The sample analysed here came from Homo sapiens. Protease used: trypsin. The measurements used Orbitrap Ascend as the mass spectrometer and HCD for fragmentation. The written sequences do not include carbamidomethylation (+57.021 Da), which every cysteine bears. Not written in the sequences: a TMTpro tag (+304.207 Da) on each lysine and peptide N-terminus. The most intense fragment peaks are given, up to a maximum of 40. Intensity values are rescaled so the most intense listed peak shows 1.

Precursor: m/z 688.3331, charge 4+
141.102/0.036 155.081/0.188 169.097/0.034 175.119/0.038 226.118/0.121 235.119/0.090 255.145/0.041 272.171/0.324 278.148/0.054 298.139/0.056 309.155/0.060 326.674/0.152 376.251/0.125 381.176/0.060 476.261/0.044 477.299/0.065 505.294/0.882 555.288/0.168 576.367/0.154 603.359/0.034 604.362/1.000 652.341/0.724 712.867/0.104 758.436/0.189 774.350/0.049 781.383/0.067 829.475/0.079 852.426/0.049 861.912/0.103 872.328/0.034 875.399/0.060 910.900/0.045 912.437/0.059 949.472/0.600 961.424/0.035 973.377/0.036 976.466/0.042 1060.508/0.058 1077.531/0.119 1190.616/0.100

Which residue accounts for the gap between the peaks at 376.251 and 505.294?
That is a gap of 129.043, so it matches glutamate (E) (residue mass 129.043).

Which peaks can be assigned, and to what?
y1 = 175.119 | y2 = 272.171 | y5 = 555.288 | y5 2+ = 278.148 | y6 = 652.341 | y6 2+ = 326.674 | y7 = 781.383 | y8 = 852.426 | y9 = 949.472 | y10 = 1077.531 | y11 = 1190.616 | y13 2+ = 712.867 | y17 2+ = 910.900 | y18 2+ = 961.424 | b1 = 376.251 | b2 = 505.294 | b3 = 604.362 | b5 = 758.436 | b6 = 829.475 | y2-NH3 = 255.145 | y10-NH3 = 1060.508 | y17-H3PO4 2+ = 861.912 | y18-H3PO4 2+ = 912.437 | b17-H2O 2+ = 976.466 | a2 = 477.299 | a3 = 576.367 | int. PA-CO = 141.102 | int. PG = 155.081 | int. PA = 169.097 | int. QP = 226.118 | int. PH = 235.119 | int. PAE = 298.139 | int. EPPG = 381.176 | int. PHLQ = 476.261

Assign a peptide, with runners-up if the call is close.
AEVPGATGGDS[+79.9663]PHLQPAEPPGEPR 0.99